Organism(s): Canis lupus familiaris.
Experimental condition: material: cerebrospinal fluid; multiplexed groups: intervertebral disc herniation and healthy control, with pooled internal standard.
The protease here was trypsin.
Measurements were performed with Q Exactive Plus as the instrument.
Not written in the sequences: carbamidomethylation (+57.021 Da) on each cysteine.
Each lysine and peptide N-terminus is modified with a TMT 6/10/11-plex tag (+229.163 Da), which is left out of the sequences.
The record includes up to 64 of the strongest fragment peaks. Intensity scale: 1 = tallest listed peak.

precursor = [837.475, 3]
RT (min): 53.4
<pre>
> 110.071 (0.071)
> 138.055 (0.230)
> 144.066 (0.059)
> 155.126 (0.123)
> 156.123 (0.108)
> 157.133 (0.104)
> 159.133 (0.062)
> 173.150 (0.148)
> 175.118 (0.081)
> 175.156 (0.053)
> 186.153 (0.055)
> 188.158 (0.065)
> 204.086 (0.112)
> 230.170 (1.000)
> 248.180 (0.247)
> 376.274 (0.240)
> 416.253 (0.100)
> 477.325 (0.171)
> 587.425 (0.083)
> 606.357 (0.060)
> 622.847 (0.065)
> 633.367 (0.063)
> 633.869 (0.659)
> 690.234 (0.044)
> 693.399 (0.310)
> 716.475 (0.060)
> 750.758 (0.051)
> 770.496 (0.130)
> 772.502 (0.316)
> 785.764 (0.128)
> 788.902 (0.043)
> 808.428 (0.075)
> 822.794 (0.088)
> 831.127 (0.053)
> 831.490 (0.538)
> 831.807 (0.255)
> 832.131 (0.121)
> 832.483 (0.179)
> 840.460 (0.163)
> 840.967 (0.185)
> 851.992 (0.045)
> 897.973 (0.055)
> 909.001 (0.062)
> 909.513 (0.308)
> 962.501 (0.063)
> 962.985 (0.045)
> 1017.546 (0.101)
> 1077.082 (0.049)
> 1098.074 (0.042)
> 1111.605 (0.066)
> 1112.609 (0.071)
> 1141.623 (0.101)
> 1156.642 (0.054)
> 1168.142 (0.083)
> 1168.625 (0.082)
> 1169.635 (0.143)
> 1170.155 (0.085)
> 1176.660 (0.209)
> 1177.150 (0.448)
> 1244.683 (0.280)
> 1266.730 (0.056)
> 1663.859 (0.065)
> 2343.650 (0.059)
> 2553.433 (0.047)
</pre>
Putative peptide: KEDALNDTKDSETK [confident]
Modified residues: only the fixed ones
Molecular formula: C96[13C]16H188N22[15N]4O37
Bond coverage: 9 of 13
Protein: Clusterin (CLU, P25473)
Measured neutral mass: 2509.403 Da
Order not shown by the fragments: A4-D7, T8-K9
Annotated peaks: tag ion at 230.170; y1 at 376.274; b3++ at 416.253; y2 at 477.325; b1 at 587.425; y3 at 606.357; b7++ at 622.847; y7++ at 633.869; y4 at 693.399; b2 at 716.475; y5 at 808.428; b3 at 831.490; prec-NH3+++ at 831.807; y11++ at 840.460; y11++ iso1 at 840.967; b9++ at 851.992; y12++ at 897.973; b10++ at 909.513; y13++ at 962.501; b12++ at 1017.546; b7 at 1244.683; y7 at 1266.730